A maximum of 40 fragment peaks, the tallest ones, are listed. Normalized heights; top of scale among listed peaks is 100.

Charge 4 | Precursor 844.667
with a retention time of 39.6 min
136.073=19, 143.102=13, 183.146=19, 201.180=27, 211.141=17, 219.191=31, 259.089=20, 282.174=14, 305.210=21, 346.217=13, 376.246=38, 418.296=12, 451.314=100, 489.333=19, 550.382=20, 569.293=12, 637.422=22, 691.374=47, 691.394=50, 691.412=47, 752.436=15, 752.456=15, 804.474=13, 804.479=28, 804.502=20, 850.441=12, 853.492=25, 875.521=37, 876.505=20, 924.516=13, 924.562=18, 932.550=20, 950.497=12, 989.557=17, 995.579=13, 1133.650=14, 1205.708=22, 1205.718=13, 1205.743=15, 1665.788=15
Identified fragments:
m/z 376.246: b1
m/z 451.314: y1
m/z 489.333: b2
m/z 550.382: y2
m/z 569.293: internal PLAATN[Deamidated]
m/z 637.422: y3
m/z 691.394: b4
m/z 752.436: y4
m/z 804.479: b5
m/z 853.492: y5
m/z 875.521: b6
m/z 924.516: y6
m/z 932.550: b7
m/z 989.557: b8
m/z 995.579: y7
m/z 1205.708: y9
m/z 1665.788: b15
Call: [iTRAQ8plex]-ALSDLAGGGSSDSNEADTFAPLAATN[Deamidated]SVK[iTRAQ8plex] (0.98)
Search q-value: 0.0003
Protein match: Nucleoside phosphorylase domain-containing protein (Ahy_B10g104911, A0A444X720)
Position in protein: 310-338
Organism: Arachis hypogaea
Measured neutral mass: 3374.639 Da
Order taken from the database: S3-D4, G9-E15, A16-A20, P21-L22

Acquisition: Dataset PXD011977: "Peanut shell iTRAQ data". Organism(s): Arachis hypogaea. Conditions of this sample: run type: fraction series; material: shell; extract: high-pH reversed-phase peptide fraction; itraq channels: mixed treatment conditions. Protein cleavage by trypsin. Instrument of acquisition: TripleTOF 5600.